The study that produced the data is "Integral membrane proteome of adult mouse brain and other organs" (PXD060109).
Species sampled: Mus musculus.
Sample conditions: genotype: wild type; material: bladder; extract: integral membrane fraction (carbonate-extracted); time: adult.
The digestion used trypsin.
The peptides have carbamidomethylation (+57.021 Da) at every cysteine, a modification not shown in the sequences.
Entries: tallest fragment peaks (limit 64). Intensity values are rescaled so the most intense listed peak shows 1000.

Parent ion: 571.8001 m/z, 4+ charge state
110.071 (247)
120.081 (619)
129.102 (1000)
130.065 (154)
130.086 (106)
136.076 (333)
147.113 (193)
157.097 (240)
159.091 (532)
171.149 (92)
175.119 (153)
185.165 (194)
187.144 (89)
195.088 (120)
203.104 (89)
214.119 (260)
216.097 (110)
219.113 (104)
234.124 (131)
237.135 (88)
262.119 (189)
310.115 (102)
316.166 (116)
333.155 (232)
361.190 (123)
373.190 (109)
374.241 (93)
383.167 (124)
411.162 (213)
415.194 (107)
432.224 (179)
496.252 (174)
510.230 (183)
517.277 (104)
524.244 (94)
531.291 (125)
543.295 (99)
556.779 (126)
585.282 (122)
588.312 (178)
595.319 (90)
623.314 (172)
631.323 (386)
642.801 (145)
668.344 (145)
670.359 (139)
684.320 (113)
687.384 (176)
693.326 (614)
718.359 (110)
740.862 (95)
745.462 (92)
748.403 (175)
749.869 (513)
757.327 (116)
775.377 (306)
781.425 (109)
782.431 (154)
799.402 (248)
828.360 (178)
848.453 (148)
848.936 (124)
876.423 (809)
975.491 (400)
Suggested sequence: GVVNFAVVITDGHVTGSPCGGIK
Confidence: almost certain
Mods: only the fixed ones
Precursor error: +1.4 ppm
Explained intensity: 67%
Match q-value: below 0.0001
Observed mass: 2283.171 Da
Order taken from the database: G1-V2, V3-F5, D11-G12, P18-C19, G20-I22
Peaks accounted for: y1 147.11, y4 374.24, y6 631.32, y6^2 316.17, y7 718.36, y8 775.38, y9 876.42, y10 975.49, y11^2 556.78, y13^2 642.80, y14^2 693.33, y15^2 749.87, y16^2 799.40, y17^2 848.94, b2 157.10, b5 517.28, b6 588.31, b7 687.38, y1-NH3 130.09, y14-H2O^2 684.32, y15-H2O^2 740.86, b7-NH3 670.36, a2 129.10, internal-GH 195.09, internal-VN 214.12, internal-FA 219.11, internal-NF-CO 234.12, internal-HV 237.14, internal-NF 262.12, internal-DGH 310.12, internal-NFA 333.16, internal-TDGH 411.16, internal-VNFA 432.22, immonium H 110.07, immonium F 120.08